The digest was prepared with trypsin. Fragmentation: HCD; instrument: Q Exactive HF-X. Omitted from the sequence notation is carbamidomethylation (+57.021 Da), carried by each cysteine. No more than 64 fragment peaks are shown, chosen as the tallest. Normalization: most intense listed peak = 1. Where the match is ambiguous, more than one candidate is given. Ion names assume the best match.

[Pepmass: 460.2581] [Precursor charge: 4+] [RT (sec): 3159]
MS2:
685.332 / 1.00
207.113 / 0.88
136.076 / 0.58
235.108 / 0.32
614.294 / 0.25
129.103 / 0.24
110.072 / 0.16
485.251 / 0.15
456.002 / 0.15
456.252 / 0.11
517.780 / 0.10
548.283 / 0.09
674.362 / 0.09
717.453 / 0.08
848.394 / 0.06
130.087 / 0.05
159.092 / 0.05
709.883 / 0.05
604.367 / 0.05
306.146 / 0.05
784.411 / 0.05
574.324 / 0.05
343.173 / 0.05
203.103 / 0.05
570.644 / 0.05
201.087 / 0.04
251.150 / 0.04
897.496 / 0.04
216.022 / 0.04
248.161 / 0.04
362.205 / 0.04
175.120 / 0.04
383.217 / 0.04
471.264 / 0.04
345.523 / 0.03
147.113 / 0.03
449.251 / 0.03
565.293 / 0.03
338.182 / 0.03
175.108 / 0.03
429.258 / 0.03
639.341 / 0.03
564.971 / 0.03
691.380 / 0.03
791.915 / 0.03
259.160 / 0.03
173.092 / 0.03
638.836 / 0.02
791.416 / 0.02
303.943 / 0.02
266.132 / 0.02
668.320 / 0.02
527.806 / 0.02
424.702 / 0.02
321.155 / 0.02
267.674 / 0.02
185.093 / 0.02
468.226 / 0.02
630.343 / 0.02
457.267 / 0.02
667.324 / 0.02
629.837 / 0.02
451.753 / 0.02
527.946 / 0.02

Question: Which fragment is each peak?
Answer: 147.113 = y1 | 248.161 = y2 | 362.205 = y3 | 548.283 = y4 | 343.173 = y5++ | 784.411 = y6 | 897.496 = y7 | 449.251 = y7++ | 517.780 = y8++ | 345.523 = y8+++ | 574.324 = y9++ | 383.217 = y9+++ | 674.362 = y11++ | 709.883 = y12++ | 791.416 = y13++ | 527.946 = y13+++ | 570.644 = y14+++ | 129.103 = b2++ | 691.380 = b6 | 471.264 = b8++ | 527.806 = b9++ | 130.087 = y1-NH3 | 173.092 = y3-NH3++ | 266.132 = y4-NH3++ | 668.320 = y5-NH3 | 629.837 = y10-H2O++ | 456.002 = prec-NH3++++ | 201.087 = int(AE) | 207.113 = int(YA-CO) | 235.108 = int(YA) | 251.150 = int(LH) | 306.146 = int(YAA) | 110.072 = imm H | 136.076 = imm Y | 159.092 = imm W | 456.252 = prec-NH3++++ isotope | 630.343 = y10-H2O++ isotope | 791.915 = y13++ isotope

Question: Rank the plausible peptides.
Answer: KKYAAELHLVHWNTK (high)

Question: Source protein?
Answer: Carbonic anhydrase 2 (Ca2, P00920), residues 112 to 126; it is shared, with other genes numbering 1.

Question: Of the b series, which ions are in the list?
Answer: b2, b6, b8 and b9.

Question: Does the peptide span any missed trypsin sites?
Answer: Yes, 2: after K1 and K2.